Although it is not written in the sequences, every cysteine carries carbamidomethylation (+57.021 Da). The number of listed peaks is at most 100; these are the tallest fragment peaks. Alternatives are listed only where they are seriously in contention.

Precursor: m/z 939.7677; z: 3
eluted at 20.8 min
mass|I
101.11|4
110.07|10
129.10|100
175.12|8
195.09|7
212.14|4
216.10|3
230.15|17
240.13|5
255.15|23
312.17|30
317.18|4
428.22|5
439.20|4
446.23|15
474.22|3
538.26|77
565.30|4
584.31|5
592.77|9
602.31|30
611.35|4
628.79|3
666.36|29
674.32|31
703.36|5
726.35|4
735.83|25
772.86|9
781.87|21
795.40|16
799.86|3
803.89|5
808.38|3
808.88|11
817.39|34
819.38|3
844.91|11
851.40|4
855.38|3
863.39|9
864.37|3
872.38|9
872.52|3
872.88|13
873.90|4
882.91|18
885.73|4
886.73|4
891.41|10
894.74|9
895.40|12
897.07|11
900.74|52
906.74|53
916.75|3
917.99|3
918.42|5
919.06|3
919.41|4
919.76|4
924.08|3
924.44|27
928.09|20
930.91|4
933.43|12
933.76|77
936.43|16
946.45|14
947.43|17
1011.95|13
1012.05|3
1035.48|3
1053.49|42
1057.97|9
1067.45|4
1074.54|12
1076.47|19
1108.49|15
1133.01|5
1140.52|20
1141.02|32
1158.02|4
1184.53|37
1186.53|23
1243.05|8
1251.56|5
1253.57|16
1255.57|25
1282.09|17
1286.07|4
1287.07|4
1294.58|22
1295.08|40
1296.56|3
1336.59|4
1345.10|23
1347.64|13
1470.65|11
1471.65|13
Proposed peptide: KTSEGVTNEKGTDSQAMEEEKPEGHV
ID confidence: 0.99
Alternatives: -
Modified residues: none
Monoisotopic mass: 2816.2770 Da
Precursor error: +1.5 ppm
Explained intensity: 70%
Backbone bonds with an ion: 19 of 25
Organism: Homo sapiens
Measured neutral mass: 2816.281 Da
Residues the ladder does not order: N8-E9, G11-D13, S14-Q15, P22-E23, H25-V26
Annotation:
255.15  y2
312.17  y3
538.26  y5
666.36  y6
795.40  y7
924.44  y8
1053.49  y9
1184.53  y10
592.77  y10++
1255.57  y11
1470.65  y13
735.83  y13++
872.38  y16++
936.43  y17++
1057.97  y19++
1108.49  y20++
1158.02  y21++
1186.53  y22++
1294.58  y24++
863.39  y24+++
1345.10  y25++
897.07  y25+++
230.15  b2
317.18  b3
446.23  b4
602.31  b6
703.36  b7
946.45  b9
1074.54  b10
1347.64  b13
674.32  b13++
781.87  b15++
882.91  b17++
947.43  b18++
1011.95  b19++
1076.47  b20++
1140.52  b21++
1253.57  b23++
1282.09  b24++
1035.48  y9-H2O
1286.07  y24-NH3++
1336.59  y25-NH3++
212.14  b2-H2O
428.22  b4-H2O
584.31  b6-H2O
772.86  b15-H2O++
808.38  b16-H2O++
808.88  b16-NH3++
873.90  b17-H2O++
101.11  a1
933.76  p-H2O+++
195.09  GH internal
216.10  TN internal
110.07  imm H
872.88  y16++ isotope
1141.02  b21++ isotope
1295.08  y24++ isotope
1471.65  y13 isotope

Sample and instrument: Biological source: Homo sapiens. Conditions of this sample: strain: K562; material: cytoplasmic fraction; extract: total protein; method: nanoLC-MS/MS Q Exactive Plus, data-dependent. The fragments were produced by HCD.